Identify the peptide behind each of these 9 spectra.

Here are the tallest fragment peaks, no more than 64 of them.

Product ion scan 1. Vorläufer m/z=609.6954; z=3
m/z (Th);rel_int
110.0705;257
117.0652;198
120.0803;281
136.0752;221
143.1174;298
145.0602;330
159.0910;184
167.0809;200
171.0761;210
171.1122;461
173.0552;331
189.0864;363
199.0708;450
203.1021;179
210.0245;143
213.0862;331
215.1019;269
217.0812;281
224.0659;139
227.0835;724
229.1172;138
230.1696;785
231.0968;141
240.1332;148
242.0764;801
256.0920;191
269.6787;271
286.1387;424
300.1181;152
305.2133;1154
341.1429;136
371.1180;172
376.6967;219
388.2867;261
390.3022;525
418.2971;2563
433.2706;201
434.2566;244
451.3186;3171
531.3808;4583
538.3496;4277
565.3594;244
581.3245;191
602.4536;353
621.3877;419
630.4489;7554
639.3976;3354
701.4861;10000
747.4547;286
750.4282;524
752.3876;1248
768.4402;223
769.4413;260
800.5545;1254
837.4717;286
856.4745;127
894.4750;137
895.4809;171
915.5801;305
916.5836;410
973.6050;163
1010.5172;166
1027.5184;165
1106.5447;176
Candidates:
* [+304.2071]-ILVAVDGSETSK[+304.2071] 0.99
Formula: C68[13C]14H141N15[15N]4O26
Bond coverage: 10 of 11
Fragment matches: y1 = 451.3186; y2 = 538.3496; y2(2+) = 269.6787; y3 = 639.3976; y4 = 768.4402; y7 = 1027.5184; b1 = 418.2971; b2 = 531.3808; b3 = 630.4489; b4 = 701.4861; b5 = 800.5545; b6 = 915.5801; y3-H2O = 621.3877; y4-H2O = 750.4282; y6-H2O = 894.4750; a1 = 390.3022; a3 = 602.4536; int. GS-CO = 117.0652; int. VA-CO = 143.1174; int. GS = 145.0602; int. TS-H2O = 171.0761; int. VA = 171.1122; int. DG = 173.0552; int. TS = 189.0864; int. SE-H2O = 199.0708; int. ET-CO = 203.1021; int. ET-H2O = 213.0862; int. VD = 215.1019; int. SE = 217.0812; int. ET = 231.0968; int. AVD = 286.1387; cleaved tag = 305.2133

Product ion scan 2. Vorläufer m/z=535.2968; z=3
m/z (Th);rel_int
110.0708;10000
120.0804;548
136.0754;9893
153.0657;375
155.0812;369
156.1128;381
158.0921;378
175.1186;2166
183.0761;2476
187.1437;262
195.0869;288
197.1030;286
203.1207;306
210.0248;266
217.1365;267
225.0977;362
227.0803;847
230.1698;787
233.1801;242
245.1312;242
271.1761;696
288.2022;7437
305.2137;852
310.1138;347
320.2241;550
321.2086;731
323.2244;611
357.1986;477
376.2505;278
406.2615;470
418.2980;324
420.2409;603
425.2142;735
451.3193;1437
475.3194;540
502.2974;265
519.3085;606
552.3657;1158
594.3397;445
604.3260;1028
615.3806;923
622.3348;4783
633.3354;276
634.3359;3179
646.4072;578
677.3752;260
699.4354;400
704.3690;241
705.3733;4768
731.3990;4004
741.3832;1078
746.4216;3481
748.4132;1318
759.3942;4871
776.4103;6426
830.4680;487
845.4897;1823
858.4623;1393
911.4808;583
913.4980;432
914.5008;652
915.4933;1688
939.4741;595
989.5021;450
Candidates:
* [+304.2071]-TESHVMLVDLR 0.99
Formula: C63[13C]7H119N17[15N]2O21S
Bond coverage: 9 of 10
Fragment matches: y1 = 175.1186; y2 = 288.2022; y4 = 502.2974; y5 = 615.3806; y6 = 746.4216; y7 = 845.4897; y9(3+) = 357.1986; b1 = 406.2615; b3 = 622.3348; b4 = 759.3942; b5 = 858.4623; b6 = 989.5021; y1-NH3 = 158.0921; y2-NH3 = 271.1761; b3-H2O = 604.3260; b4-H2O = 741.3832; a3 = 594.3397; a4 = 731.3990; a5 = 830.4680; int. SH-CO = 197.1030; int. ML-CO = 217.1365; int. SH = 225.0977; int. ML = 245.1312; immonium H = 110.0708; cleaved tag = 305.2137

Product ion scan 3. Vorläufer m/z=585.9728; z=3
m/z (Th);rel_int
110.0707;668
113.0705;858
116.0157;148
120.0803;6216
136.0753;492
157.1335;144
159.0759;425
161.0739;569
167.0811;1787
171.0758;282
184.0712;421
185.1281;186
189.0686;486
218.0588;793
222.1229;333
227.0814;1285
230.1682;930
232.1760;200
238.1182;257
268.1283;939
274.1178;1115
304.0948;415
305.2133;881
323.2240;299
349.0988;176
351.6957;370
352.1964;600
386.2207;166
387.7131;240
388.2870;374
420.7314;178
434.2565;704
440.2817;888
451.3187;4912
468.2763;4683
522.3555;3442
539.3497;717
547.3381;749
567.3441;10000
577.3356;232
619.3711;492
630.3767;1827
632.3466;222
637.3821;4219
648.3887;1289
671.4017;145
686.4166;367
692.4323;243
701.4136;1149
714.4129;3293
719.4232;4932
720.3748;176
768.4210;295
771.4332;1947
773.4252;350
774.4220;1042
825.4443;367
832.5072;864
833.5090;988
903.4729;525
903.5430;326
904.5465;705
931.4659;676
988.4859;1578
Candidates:
* [+304.2071]-YVFGC[+57.0215]GMDAK[+304.2071] 0.99
Formula: C66[13C]14H124N14[15N]4O21S2
Bond coverage: 9 of 9
Fragment matches: y1 = 451.3187; y2 = 522.3555; y3 = 637.3821; y4 = 768.4210; y5 = 825.4443; b1 = 468.2763; b2 = 567.3441; b3 = 714.4129; b4 = 771.4332; b5 = 931.4659; b6 = 988.4859; y3-H2O = 619.3711; a1 = 440.2817; a2 = 539.3497; a3 = 686.4166; a5 = 903.4729; int. GM-CO = 161.0739; int. GM = 189.0686; int. GC[+57.0215] = 218.0588; int. GMD = 304.0948; int. C[+57.0215]GM = 349.0988; immonium F = 120.0803; immonium Y = 136.0753; cleaved tag = 305.2133

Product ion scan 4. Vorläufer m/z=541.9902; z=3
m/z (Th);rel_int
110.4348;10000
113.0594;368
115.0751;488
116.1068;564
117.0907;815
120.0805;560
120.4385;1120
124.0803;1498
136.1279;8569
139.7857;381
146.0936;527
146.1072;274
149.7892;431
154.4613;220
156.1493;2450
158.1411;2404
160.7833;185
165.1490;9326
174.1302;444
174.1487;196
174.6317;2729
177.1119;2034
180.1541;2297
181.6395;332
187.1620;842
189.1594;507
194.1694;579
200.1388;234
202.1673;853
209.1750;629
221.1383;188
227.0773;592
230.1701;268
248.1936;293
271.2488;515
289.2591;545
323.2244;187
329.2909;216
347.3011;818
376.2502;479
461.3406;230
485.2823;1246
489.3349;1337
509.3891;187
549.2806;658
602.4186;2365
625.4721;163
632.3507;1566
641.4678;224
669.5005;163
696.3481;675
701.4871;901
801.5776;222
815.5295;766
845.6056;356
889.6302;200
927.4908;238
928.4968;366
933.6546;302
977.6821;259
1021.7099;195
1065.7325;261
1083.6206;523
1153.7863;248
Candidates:
* [+304.2071]-AILVNIFGGIM[+15.9949]R 0.90
Formula: C68[13C]7H127N17[15N]2O18S
Bond coverage: 7 of 11
Protein match: Succinate--CoA ligase [ADP-forming] subunit beta, mitochondrial (Sucla2, A0A8I6A1U8)
Organism: Rattus norvegicus
Fragment matches: y5 = 549.2806; y6 = 696.3481; b1 = 376.2502; b2 = 489.3349; b3 = 602.4186; b4 = 701.4871; b5 = 815.5295; y5-CH4SO = 485.2823; y6-CH4SO = 632.3507; a2 = 461.3406; immonium F = 120.0805

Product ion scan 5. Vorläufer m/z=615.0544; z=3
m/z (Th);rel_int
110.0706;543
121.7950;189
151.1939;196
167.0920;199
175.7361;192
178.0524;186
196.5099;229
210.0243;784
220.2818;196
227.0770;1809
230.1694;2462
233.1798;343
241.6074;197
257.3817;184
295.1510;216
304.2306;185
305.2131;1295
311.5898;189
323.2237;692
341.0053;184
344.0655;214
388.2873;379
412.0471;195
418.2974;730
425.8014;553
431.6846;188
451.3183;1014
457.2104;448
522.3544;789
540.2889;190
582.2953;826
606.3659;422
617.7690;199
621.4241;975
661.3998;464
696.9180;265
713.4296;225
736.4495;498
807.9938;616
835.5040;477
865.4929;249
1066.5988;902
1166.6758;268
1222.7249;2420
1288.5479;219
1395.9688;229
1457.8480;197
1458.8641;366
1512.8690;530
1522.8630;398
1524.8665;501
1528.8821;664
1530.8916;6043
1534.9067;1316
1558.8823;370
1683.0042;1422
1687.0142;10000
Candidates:
* [+304.2071]-LK[+304.2071]QEDVAK[+304.2071] 0.99
Formula: C64[13C]21H146N14[15N]6O23
Bond coverage: 7 of 7
Fragment matches: y1 = 451.3183; y2 = 522.3544; y3 = 621.4241; y4 = 736.4495; y5 = 865.4929; y7(2+) = 713.4296; b1 = 418.2974; b2(2+) = 425.8014; b5 = 1222.7249; b6(2+) = 661.3998; b7(2+) = 696.9180; cleaved tag = 305.2131

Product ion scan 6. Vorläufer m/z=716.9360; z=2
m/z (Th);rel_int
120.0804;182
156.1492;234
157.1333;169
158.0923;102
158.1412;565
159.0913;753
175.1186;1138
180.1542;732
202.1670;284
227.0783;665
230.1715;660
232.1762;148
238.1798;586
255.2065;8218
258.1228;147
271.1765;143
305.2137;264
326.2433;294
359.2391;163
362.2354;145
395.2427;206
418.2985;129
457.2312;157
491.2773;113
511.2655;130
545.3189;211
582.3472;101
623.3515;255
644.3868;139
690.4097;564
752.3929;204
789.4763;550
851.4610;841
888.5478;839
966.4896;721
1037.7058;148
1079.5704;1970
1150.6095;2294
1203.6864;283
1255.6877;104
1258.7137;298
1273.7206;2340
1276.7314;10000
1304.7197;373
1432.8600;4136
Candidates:
* [+304.2071]-GQSLVVWAIR 0.90
Formula: C60[13C]7H110N16[15N]2O16
Bond coverage: 6 of 9
Fragment matches: y1 = 175.1186; y3 = 359.2391; y4 = 545.3189; y5 = 644.3868; b1 = 362.2354; b4 = 690.4097; b5 = 789.4763; b6 = 888.5478; y1-NH3 = 158.0923; y2-NH3 = 271.1765; precursor = 1432.8600; immonium W = 159.0913; cleaved tag = 305.2137

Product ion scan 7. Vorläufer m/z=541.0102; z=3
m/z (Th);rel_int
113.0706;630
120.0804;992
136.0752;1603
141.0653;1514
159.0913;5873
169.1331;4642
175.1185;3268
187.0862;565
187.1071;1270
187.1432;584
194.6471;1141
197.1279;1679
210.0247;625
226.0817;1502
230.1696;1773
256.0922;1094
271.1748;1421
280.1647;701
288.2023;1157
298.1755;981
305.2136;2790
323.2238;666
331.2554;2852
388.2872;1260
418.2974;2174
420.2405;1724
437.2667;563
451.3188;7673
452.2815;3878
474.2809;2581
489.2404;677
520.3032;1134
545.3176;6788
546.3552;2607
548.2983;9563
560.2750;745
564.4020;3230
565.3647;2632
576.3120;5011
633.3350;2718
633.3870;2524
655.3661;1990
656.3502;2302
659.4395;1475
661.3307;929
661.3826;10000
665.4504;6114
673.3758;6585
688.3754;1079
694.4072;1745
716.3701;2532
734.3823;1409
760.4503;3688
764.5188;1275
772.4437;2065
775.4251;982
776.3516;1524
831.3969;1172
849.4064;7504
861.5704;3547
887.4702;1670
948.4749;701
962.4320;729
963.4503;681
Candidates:
* [+304.2071]-DQIVPVTIK[+304.2071] 0.99
Formula: C62[13C]14H131N13[15N]4O20
Bond coverage: 8 of 8
Fragment matches: y1 = 451.3188; y2 = 564.4020; y3 = 665.4504; y4 = 764.5188; y5 = 861.5704; b1 = 420.2405; b2 = 548.2983; b3 = 661.3826; b4 = 760.4503; a2 = 520.3032; a3 = 633.3870; int. PVT-H2O = 280.1647; int. PVT = 298.1755; cleaved tag = 305.2136

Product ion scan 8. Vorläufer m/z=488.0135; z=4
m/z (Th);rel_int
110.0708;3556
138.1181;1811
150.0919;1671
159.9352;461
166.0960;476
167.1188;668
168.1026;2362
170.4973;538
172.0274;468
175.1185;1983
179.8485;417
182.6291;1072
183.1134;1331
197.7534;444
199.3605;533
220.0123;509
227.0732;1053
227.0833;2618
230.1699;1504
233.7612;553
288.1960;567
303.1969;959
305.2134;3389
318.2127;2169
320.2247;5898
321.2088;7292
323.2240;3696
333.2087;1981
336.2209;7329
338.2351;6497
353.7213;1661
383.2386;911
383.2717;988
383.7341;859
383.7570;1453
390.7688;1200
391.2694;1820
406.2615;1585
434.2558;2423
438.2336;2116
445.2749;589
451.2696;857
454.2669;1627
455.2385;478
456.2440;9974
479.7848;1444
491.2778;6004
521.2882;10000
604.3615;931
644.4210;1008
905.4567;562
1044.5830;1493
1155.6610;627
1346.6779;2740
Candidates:
* [+304.2071]-EGIGEDHANK[+304.2071]DR 0.99
Formula: C69[13C]14H135N21[15N]4O28
Bond coverage: 6 of 11
Fragment matches: y1 = 175.1185; y5(2+) = 454.2669; y6 = 1044.5830; b1 = 434.2558; b2 = 491.2778; b3 = 604.3615; b6 = 905.4567; a1 = 406.2615; immonium H = 110.0708; cleaved tag = 305.2134

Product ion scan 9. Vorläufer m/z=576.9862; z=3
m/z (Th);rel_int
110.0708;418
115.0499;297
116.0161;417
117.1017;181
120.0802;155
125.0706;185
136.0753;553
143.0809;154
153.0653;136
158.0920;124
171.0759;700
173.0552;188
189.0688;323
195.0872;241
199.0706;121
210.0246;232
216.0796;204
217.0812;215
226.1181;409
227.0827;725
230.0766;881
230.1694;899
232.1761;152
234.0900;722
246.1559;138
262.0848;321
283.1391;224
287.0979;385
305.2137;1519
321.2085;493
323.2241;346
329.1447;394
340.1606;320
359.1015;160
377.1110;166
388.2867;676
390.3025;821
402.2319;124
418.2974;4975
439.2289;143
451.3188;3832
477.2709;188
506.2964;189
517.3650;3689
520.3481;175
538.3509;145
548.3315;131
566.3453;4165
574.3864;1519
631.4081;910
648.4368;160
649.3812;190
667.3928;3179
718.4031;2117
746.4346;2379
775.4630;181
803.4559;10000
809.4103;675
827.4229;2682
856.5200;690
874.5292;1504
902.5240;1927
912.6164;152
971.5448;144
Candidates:
* [+304.2071]-IVGGDGVC[+57.0215]TDK[+304.2071] 0.99
Formula: C61[13C]14H127N15[15N]4O24S
Bond coverage: 10 of 10
Fragment matches: y1 = 451.3188; y2 = 566.3453; y3 = 667.3928; y4 = 827.4229; b1 = 418.2974; b2 = 517.3650; b3 = 574.3864; b4 = 631.4081; b5 = 746.4346; b6 = 803.4559; b7 = 902.5240; y2-H2O = 548.3315; y3-H2O = 649.3812; y4-H2O = 809.4103; a1 = 390.3025; a6 = 775.4630; a7 = 874.5292; int. GG = 115.0499; int. GD = 173.0552; int. TD-H2O = 199.0706; int. TD = 217.0812; int. GGD = 230.0766; int. C[+57.0215]T-CO = 234.0900; int. C[+57.0215]T = 262.0848; int. GGDG = 287.0979; int. VGGD = 329.1447; int. C[+57.0215]TD-H2O = 359.1015; int. C[+57.0215]TD = 377.1110; cleaved tag = 305.2137

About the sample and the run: Protease: trypsin. Data acquired on Orbitrap Exploris 480. Fragment peaks have been charge-reduced to 1+ wherever their charge could be determined.